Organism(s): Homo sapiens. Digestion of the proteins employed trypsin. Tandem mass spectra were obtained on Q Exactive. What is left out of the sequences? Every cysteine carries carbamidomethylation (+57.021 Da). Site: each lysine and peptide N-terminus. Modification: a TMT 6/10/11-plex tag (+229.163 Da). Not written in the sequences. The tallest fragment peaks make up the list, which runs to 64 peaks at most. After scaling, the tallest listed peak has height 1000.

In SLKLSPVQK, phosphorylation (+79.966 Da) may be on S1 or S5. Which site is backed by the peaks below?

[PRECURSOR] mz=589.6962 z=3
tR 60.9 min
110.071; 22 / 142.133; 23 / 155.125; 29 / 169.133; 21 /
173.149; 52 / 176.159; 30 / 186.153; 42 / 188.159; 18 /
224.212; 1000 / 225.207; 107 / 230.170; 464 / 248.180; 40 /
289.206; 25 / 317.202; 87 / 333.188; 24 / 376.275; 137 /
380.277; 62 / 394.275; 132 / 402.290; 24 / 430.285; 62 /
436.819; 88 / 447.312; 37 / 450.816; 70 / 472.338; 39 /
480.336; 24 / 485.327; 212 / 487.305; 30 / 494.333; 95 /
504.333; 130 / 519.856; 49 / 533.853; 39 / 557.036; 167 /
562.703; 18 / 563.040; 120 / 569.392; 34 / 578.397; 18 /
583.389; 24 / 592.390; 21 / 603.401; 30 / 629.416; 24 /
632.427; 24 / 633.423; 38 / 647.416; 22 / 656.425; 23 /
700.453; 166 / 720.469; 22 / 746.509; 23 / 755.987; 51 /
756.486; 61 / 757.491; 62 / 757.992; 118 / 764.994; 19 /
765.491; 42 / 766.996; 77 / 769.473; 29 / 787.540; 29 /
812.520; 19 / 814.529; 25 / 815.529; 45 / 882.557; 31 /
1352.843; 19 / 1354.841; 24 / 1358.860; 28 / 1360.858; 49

The position is S5, as in SLKLS(ph)PVQK. The ions b_1 at 317.202, b_3²⁺ at 394.275 and b_4²⁺ at 450.816 fit S5 and not S1.

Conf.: 0.99
Fragment annotation: {"tag ion": 230.170, "a_1": 289.206, "b_1": 317.202, "y_1": 376.275, "b_3²⁺": 394.275, "a_2": 402.290, "b_2": 430.285, "b_4²⁺": 450.816, "b_5-H3PO4²⁺": 485.327, "y_2-NH3": 487.305, "y_2": 504.333, "b_6-H3PO4²⁺": 533.853, "p-H3PO4³⁺": 557.036, "b_7-H3PO4²⁺": 583.389, "y_3": 603.401, "b_8-H3PO4²⁺": 647.416, "y_4": 700.453, "y_5-H3PO4": 769.473, "b_3": 787.540, "y_6-H3PO4": 882.557}